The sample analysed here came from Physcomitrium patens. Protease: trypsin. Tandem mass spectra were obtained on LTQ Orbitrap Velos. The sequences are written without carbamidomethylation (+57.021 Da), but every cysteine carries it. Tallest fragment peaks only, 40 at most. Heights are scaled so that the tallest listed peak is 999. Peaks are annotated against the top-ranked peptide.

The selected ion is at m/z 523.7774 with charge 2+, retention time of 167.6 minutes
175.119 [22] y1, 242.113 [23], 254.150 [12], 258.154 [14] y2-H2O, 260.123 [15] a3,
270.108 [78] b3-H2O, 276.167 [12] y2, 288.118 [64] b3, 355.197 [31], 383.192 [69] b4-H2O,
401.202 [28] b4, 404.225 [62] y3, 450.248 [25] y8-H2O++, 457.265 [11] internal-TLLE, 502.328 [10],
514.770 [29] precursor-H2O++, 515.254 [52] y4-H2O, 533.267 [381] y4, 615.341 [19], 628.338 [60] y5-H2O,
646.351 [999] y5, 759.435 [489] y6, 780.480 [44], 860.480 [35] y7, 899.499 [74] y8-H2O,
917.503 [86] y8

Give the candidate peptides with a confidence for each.
[Acetyl]-SGTLLEQTR
P(correct): 0.99
Close rivals: none in contention

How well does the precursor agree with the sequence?
Calc. m/z 523.7775, error -0.1 ppm.

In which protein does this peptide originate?
Matrin-type domain-containing protein (LOC112282895, A9TF74), residues 2 to 10.

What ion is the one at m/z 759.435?
For m/z 759.435, the assignment is y6: the last 6 residues (LLEQTR), charge 1+.

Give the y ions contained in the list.
y1, y2, y3, y4, y5, y6, y7 and y8.